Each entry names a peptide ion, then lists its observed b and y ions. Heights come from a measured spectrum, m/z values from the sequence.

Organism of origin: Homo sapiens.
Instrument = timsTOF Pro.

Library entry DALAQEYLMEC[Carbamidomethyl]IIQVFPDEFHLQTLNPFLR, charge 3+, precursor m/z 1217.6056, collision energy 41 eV
371.19 59 b_4
499.25 20 b_5
532.32 56 y_4
628.29 36 b_6
646.37 32 y_5
791.36 48 b_7
815.42 44 y_13^2
860.50 21 y_7
863.95 19 y_14^2
904.44 43 b_8
937.48 100 y_15^2
987.02 70 y_16^2
988.56 17 y_8
1035.48 24 b_9
1051.05 62 y_17^2
1101.64 7 y_9
1107.59 24 y_18^2
1164.52 12 b_10
1308.67 23 y_21^2
1324.55 27 b_11
1374.19 43 y_22^2
1430.73 7 y_23^2
1503.22 18 b_25^2

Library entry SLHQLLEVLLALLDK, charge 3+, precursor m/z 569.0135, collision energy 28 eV
579.32 58 b_5
672.43 37 y_6
692.41 100 b_6
785.51 80 y_7
821.45 37 b_7
920.52 50 b_8

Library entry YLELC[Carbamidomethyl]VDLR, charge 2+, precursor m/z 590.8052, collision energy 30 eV
277.15 66 b_2
288.20 100 y_2
403.23 26 y_3
406.20 54 b_3
502.30 23 y_4
519.28 18 b_4
662.33 70 y_5
679.31 22 b_5
775.41 41 y_6
778.38 33 b_6
904.46 10 y_7
1017.54 26 y_8

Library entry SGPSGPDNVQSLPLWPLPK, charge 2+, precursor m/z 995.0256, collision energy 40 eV
244.17 18 y_2
386.17 77 b_5
454.30 100 y_4
483.22 99 b_6
598.25 52 b_7
640.38 34 y_5
850.52 58 y_7
939.42 48 b_10
1050.63 51 y_9
1139.53 67 b_12
1178.69 53 y_10
1603.88 40 y_14

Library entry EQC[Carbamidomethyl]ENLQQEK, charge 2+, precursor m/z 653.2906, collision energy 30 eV
276.16 97 y_2
404.21 83 y_3
418.14 63 b_3
532.27 83 y_4
547.18 100 b_4
645.36 51 y_5
759.40 57 y_6
774.31 23 b_6
888.44 99 y_7
1048.47 94 y_8
1159.47 25 b_9

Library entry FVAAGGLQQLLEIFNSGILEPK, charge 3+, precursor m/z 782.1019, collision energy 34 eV
244.17 45 y_2
300.19 100 y_5^2
373.21 80 y_3
656.40 55 y_6
743.43 73 y_7
744.40 56 b_8
857.47 14 y_8
872.46 34 b_9
985.55 42 b_10
1004.54 86 y_9
1098.63 28 b_11
1227.67 43 b_12
1340.76 18 b_13

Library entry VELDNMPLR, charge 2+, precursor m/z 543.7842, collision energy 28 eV
229.12 82 b_2
385.26 75 y_3
457.23 64 b_4
516.30 100 y_4
571.27 34 b_5
630.34 81 y_5
745.37 89 y_6
858.45 45 y_7
987.49 19 y_8

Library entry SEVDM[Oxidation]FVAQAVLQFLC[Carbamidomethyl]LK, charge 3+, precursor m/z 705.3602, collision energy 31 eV
725.28 100 b_6
808.44 71 y_6
824.35 92 b_7
921.52 41 y_7
1091.63 62 y_9
1290.72 64 y_11

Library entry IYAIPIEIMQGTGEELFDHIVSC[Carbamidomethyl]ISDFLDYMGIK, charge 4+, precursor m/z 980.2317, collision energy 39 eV
348.19 100 b_3
448.26 95 y_4
461.28 69 b_4
558.33 55 b_5
671.41 47 b_6
726.35 96 y_6
731.34 98 y_12^2
800.46 64 b_7
839.43 92 y_7
913.54 64 b_8
986.50 25 y_8
1188.56 11 y_10

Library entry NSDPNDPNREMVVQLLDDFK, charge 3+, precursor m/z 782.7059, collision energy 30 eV
294.18 52 y_2
317.11 52 b_3
409.21 56 y_3
505.72 54 b_9^2
524.24 60 y_4
538.80 41 y_9^2
570.24 46 b_10^2
635.76 30 b_11^2
637.32 40 y_5
643.23 48 b_6
685.29 29 b_12^2
734.83 53 b_13^2
750.40 48 y_6
798.86 45 b_14^2
852.44 42 y_14^2
855.40 36 b_15^2
878.46 26 y_7
909.96 73 y_15^2
966.98 44 y_16^2
977.53 25 y_8
1015.50 100 y_17^2
1073.02 45 y_18^2
1076.60 9 y_9
1116.53 32 y_19^2
1369.58 18 b_12
1468.65 12 b_13

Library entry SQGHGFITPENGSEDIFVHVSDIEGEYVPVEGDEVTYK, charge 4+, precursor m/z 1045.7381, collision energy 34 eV
411.22 50 y_3
568.78 77 y_10^2
618.31 100 y_11^2
639.33 29 y_5
699.84 37 y_12^2
727.35 34 b_7
754.36 16 y_6
792.88 50 y_14^2
811.38 18 y_7
940.43 49 y_8
958.44 34 b_18^2
1014.97 24 y_18^2
1039.49 35 y_9
1120.02 21 b_21^2
1136.55 17 y_10
1234.08 34 b_23^2
1235.62 11 y_11
1298.60 20 b_24^2
1398.68 12 y_12

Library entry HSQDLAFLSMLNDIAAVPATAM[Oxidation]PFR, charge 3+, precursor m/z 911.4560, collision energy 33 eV
322.19 14 y_2
400.19 19 b_7^2
419.24 5 y_3
453.73 48 y_8^2
456.73 17 b_8^2
468.18 13 b_4
500.25 22 b_9^2
503.26 11 y_9^2
565.77 17 b_10^2
566.28 29 y_4
574.30 19 y_11^2
581.27 29 b_5
622.31 36 b_11^2
630.84 12 y_12^2
637.31 14 y_5
652.30 27 b_6
679.33 16 b_12^2
736.85 48 b_13^2
738.36 19 y_6
745.38 10 y_14^2
793.39 42 b_14^2
799.37 17 b_7
801.92 13 y_15^2
809.40 12 y_7
828.91 39 b_15^2
864.42 63 b_16^2
906.45 100 y_8
910.96 25 y_17^2
912.46 9 b_8
913.96 34 b_17^2
998.00 13 b_19^2
999.49 9 b_9
1005.52 29 y_9
1048.53 8 b_20^2
1076.55 23 y_20^2
1076.56 17 y_10
1130.53 17 b_10
1147.59 10 y_11
1157.56 10 b_22^2
1243.61 7 b_11
1254.63 11 y_23^2
1260.68 5 y_12
1357.66 9 b_12
1375.70 10 y_13
1472.68 7 b_13
1489.75 7 y_14

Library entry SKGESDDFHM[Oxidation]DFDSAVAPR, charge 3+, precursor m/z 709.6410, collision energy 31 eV
273.16 41 b_3
343.21 56 y_3
402.20 6 b_4
442.28 21 y_4
502.21 51 b_9^2
513.31 58 y_5
604.26 14 b_6
704.82 61 y_12^2
706.77 44 b_12^2
719.28 100 b_7
764.29 50 b_13^2
807.80 63 b_14^2
843.32 30 b_15^2
862.44 28 y_8
863.36 42 y_15^2
927.88 52 y_16^2
956.39 30 y_17^2
977.47 58 y_9